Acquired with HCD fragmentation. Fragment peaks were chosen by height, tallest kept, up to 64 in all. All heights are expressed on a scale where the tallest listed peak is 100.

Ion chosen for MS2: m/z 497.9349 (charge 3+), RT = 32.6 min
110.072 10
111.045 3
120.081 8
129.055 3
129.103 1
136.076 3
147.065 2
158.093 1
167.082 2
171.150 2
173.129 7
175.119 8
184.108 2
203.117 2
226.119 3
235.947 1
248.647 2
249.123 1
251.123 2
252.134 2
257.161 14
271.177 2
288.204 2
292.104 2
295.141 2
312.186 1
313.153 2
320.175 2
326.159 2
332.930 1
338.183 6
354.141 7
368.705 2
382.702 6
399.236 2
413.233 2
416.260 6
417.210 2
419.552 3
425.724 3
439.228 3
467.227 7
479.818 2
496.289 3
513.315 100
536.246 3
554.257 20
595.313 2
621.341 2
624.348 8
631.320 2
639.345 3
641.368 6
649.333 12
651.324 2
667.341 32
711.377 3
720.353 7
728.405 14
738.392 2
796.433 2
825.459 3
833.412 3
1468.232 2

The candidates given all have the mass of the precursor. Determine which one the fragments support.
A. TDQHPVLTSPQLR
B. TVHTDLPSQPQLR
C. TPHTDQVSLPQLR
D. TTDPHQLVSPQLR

Result: B, TVHTDLPSQPQLR. Matched b and y ion counts: 5 for A, 14 for B, 5 for C and 5 for D.

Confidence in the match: 0.99
Peak assignments: 110.072 H immonium; 158.093 y1-NH3; 173.129 a2; 175.119 y1; 226.119 internal QP; 248.647 y4-NH3++; 257.161 y4++; 271.177 y2-NH3; 288.204 y2; 295.141 internal PSQ-H2O; 313.153 internal PSQ; 320.175 b3-H2O; 338.183 b3; 354.141 internal HTD; 382.702 b7++; 399.236 y3-NH3; 413.233 y7++; 416.260 y3; 417.210 b8-H2O++; 439.228 b4; 467.227 internal HTDL; 496.289 y4-NH3; 513.315 y4; 536.246 b5-H2O; 554.257 b5; 624.348 y5-NH3; 639.345 a6; 641.368 y5; 649.333 b6-H2O; 667.341 b6; 711.377 y6-NH3; 728.405 y6; 825.459 y7; 833.412 b8-H2O